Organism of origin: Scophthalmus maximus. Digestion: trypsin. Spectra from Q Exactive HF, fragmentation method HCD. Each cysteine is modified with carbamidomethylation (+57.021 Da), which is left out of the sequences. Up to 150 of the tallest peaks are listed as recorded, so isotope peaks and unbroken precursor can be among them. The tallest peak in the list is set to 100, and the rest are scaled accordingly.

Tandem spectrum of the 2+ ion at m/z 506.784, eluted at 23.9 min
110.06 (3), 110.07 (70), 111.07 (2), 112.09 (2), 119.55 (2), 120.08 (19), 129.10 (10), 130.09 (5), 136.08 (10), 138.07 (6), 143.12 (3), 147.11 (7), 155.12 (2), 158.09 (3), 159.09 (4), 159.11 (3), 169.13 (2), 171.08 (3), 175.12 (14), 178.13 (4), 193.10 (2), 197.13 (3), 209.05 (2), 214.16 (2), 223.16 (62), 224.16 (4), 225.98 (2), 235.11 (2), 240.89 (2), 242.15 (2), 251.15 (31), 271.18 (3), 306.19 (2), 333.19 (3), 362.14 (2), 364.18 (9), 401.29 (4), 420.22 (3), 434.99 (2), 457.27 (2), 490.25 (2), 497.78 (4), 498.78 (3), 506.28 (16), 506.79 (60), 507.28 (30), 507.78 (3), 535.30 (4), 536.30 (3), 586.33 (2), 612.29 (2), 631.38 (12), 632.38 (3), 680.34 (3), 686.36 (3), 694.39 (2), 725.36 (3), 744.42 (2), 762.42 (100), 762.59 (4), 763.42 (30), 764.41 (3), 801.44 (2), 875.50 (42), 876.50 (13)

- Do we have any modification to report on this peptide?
  The answer is no.

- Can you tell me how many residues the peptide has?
  It has 8 residues.

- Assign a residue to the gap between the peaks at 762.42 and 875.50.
  That is a gap of 113.08, so it matches leucine or isoleucine (L/I) (residue mass 113.08).

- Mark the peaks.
  175.12 y1, 401.29 y3, 631.38 y5, 762.42 y6, 875.50 y7, 251.15 b2, 612.29 b5, 725.36 b6, 158.09 y1-NH3, 271.18 y2-NH3, 364.18 b3-H2O, 223.16 a2, 497.78 prec-H2O++, 506.79 prec++, 362.14 internal MTE, 457.27 internal TEIL, 110.07 imm(H), 112.09 imm(R-NH3), 111.07 imm(H) iso1, 224.16 a2 iso1, 632.38 y5 iso1, 763.42 y6 iso1, 876.50 y7 iso1

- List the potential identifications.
  HIMTEILR
Confidence: 99%

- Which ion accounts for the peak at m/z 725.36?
  The ion b6 accounts for m/z 725.36: the first 6 residues (HIMTEI), charge 1+.

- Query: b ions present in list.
  b2, b5 and b6.

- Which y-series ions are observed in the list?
  y1, y3, y5, y6 and y7.

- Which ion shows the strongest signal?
  m/z 762.42 corresponds to y6, i.e. the last 6 residues (MTEILR), charge 1+.